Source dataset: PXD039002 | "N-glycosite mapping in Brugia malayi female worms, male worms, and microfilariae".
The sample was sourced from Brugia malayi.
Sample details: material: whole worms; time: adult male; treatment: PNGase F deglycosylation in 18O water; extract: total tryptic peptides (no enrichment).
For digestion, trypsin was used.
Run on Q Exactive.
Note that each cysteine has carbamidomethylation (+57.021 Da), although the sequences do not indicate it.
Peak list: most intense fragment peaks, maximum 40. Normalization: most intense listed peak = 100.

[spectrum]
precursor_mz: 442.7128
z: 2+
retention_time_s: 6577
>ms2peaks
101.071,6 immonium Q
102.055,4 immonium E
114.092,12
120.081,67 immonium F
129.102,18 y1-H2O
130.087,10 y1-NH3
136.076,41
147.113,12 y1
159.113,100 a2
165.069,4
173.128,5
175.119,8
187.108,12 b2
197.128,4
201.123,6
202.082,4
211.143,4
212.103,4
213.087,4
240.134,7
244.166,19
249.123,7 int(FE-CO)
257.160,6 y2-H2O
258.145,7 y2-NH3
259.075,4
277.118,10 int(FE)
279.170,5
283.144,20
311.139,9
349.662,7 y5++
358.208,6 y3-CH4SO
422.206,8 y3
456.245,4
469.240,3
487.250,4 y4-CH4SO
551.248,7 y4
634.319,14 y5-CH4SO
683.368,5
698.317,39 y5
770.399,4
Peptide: SVFEM[Oxidation]QK (almost certain)
Modifications: oxidation on M5
Chemical formula: C38H61N9O13S
Calculated monoisotopic mass: 883.4110 Da
Intensity explained: 66%
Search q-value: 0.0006
Precursor neutral mass: 883.411 Da